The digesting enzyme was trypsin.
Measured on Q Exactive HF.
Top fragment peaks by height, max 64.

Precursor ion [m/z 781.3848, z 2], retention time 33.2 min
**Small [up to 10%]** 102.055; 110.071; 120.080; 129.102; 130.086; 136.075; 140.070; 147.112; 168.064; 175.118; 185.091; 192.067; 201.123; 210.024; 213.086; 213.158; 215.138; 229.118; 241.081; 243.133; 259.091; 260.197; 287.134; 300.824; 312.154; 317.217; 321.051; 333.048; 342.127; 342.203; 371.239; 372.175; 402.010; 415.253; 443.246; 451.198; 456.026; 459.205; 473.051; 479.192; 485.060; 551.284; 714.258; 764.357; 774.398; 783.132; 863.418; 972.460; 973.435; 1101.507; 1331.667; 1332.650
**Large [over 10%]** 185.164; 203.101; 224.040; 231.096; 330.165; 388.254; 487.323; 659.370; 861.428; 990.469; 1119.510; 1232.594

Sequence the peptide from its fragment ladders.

Charge 2+ and m/z 781.3848 put the neutral mass of the precursor at 1560.755 Da.

Reading from the C-terminal end, the y series starts at water plus a proton (19.018):
y1 147.112: +128.094 = K
y2 260.197: +113.085 = L/I
y3 317.217: +57.020 = G
y4 388.254: +71.037 = A
y5 487.323: +99.069 = V
y7 659.370: +172.047 = perhaps D + G (order unknown)
y8 774.398: +115.028 = D
y9 861.428: +87.030 = S
y10 990.469: +129.041 = E
y11 1119.510: +129.041 = E
y12 1232.594: +113.084 = L/I
y13 1331.667: +99.073 = V
Last y ion to MH+: 230.10 = perhaps E + T, or M + V (order unknown)

b series (read from the N-terminus; start 1.007, a proton):
b2 231.096: +230.089 = perhaps E + T (order unknown)
b3 330.165: +99.069 = V
b4 443.246: +113.081 = L/I

Partial sequence: <gap 230.089>VLEESD<gap 172.047>VAGLK. Read L as L or I.

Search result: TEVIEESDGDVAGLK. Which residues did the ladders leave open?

230.089: TE, 230.090 by calculation
172.047: GD, 172.048 by calculation
The whole peptide comes to 1560.752 Da, against 1560.755 measured.

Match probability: 99%
Peak annotations:
102.055 → imm. E
129.102 → y1-H2O
130.086 → y1-NH3
147.112 → y1
185.164 → VI-CO internal
201.123 → EV-CO internal
203.101 → a2
213.086 → b2-H2O
213.158 → VI internal
215.138 → IE-CO internal
229.118 → EV internal
231.096 → b2
241.081 → EE-H2O internal
243.133 → IE internal
259.091 → EE internal
260.197 → y2
312.154 → b3-H2O
317.217 → y3
330.165 → b3
342.203 → EVI internal
372.175 → IEE internal
388.254 → y4
415.253 → a4
443.246 → b4
459.205 → IEES internal
487.323 → y5
659.370 → y7
774.398 → y8
861.428 → y9
972.460 → y10-H2O
973.435 → y10-NH3
990.469 → y10
1101.507 → y11-H2O
1119.510 → y11
1232.594 → y12
1331.667 → y13